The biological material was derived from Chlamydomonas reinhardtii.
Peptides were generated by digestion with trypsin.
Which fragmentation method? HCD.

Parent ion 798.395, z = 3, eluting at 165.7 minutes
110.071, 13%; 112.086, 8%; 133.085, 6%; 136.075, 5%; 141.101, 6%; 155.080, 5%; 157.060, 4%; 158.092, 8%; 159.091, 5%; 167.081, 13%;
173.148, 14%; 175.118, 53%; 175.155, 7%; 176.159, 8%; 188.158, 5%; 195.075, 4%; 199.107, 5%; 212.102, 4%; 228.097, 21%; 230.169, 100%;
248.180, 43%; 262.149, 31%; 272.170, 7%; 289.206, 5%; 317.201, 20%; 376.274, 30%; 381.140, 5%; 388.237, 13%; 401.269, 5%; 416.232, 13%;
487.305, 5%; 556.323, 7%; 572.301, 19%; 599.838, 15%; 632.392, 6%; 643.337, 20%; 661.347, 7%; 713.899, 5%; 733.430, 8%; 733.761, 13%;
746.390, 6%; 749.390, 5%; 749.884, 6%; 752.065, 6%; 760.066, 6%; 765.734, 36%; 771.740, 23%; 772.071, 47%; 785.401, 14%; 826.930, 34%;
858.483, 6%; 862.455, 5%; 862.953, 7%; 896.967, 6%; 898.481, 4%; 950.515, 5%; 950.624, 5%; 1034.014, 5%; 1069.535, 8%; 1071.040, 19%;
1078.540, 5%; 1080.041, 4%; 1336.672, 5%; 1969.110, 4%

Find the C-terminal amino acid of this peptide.
Lysine, i.e. K.

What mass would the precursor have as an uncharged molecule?
Applying (m/z − 1.00728) × 3 yields 2392.163 Da.

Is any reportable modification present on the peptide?
Yes; a TMT 6/10/11-plex tag on the N-terminus, phosphorylation on S3 and a TMT 6/10/11-plex tag on K16.

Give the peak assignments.
- 112.086: imm(R-NH3)
- 159.091: imm(W)
- 230.169: whole tag
- 289.206: a1
- 317.201: b1
- 376.274: y1
- 487.305: y2-NH3
- 556.323: y7++
- 572.301: b3-H3PO4
- 599.838: y8++
- 632.392: y3
- 643.337: b4-H3PO4
- 765.734: p-H3PO4+++
- 826.930: y12++
- 858.483: y5
- 862.455: y13++
- 862.953: y13++ isotope
- 896.967: y14-H3PO4++

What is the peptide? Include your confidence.
[TMT6plex]-SWS[Phospho]APPMESPRPEQQK[TMT6plex] (prob. 98%)